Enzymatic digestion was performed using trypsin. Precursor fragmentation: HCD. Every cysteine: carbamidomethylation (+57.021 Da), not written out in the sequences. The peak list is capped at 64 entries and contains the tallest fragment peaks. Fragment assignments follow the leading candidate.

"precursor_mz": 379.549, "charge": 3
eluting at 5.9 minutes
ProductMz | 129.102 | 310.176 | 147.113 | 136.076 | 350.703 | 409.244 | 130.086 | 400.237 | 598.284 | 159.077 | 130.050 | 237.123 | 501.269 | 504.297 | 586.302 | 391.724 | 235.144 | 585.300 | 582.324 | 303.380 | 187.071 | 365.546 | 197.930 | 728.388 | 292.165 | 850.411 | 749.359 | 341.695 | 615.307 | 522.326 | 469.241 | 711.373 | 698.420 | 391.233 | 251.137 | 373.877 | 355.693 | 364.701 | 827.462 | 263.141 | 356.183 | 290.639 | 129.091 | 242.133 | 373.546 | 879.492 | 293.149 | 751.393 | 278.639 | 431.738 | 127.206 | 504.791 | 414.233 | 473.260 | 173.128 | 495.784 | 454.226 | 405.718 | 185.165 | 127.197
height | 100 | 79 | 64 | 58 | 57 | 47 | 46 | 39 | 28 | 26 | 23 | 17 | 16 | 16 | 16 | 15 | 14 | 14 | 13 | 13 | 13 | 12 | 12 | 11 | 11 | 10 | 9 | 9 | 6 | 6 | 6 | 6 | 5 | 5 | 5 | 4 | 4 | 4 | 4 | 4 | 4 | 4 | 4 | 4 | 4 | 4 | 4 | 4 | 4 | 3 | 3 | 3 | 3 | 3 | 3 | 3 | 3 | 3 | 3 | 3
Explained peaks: 147.113 [y1], 310.176 [y2], 409.244 [y3], 522.326 [y4], 751.393 [y6], 879.492 [y7], 504.297 [y8++], 130.050 [b1], 501.269 [b4], 251.137 [b4++], 615.307 [b5], 728.388 [b6], 364.701 [b6++], 827.462 [b7], 414.233 [b7++], 129.102 [y1-H2O], 130.086 [y1-NH3], 292.165 [y2-H2O], 293.149 [y2-NH3], 391.233 [y3-H2O], 431.738 [y7-NH3++], 495.784 [y8-NH3++], 242.133 [b4-H2O++], 598.284 [b5-NH3], 711.373 [b6-NH3], 355.693 [b6-H2O++], 356.183 [b6-NH3++], 405.718 [b7-NH3++], 373.546 [parent-H2O+++], 373.877 [parent-NH3+++], 136.076 [imm. Y]
Leading candidate: (ac)-SKKDNLVYK
Estimated probability: 0.99
Modifications: acetylation on the N-terminus
Molecular formula: C51H85N13O16
Monoisotopic mass: 1135.6237 Da
Share of listed intensity explained: 63%
Backbone bonds with an ion: 8 of 8
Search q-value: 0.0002
Neutral mass: 1135.625 Da